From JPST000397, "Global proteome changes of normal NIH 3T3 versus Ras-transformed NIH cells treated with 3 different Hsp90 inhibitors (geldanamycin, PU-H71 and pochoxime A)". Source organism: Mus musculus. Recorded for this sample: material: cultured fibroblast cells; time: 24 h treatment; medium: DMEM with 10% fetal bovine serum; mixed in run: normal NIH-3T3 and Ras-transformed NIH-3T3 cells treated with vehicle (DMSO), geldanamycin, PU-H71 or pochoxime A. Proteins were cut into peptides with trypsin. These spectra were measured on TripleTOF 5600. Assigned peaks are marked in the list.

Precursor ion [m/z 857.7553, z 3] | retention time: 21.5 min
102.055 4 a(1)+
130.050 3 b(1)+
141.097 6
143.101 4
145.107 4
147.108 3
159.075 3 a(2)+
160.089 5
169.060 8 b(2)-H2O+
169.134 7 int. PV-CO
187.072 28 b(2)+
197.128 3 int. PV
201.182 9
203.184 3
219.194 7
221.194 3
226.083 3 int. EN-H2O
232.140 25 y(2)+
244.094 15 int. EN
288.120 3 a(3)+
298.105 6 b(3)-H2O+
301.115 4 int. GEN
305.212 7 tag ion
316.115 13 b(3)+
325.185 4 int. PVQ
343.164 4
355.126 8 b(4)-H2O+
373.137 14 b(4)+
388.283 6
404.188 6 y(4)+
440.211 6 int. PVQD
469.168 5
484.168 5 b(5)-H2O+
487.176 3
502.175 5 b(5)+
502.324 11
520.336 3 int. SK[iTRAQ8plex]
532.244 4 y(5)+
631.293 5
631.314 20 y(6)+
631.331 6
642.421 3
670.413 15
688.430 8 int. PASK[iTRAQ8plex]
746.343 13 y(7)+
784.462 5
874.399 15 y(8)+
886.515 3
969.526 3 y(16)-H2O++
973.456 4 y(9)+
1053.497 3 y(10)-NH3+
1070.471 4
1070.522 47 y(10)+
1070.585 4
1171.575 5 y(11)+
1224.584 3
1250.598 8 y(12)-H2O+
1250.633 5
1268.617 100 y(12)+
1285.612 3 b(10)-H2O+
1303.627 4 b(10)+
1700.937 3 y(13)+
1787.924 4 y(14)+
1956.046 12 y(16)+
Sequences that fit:
  [Acetyl]-SGEGENPASK[iTRAQ8plex]PTPVQDVQGDGR (high, 99%)
Matched intensity: 78%
Backbone bonds with an ion: 18 of 21
Protein: Platelet-activating factor acetylhydrolase IB subunit alpha1 (Pafah1b3, Q61205)
Position in protein: 2-23
Taxon: Mus musculus
Neutral mass: 2570.244 Da
Stretches of unproven order: P7-A8, G19-D20, G21-R22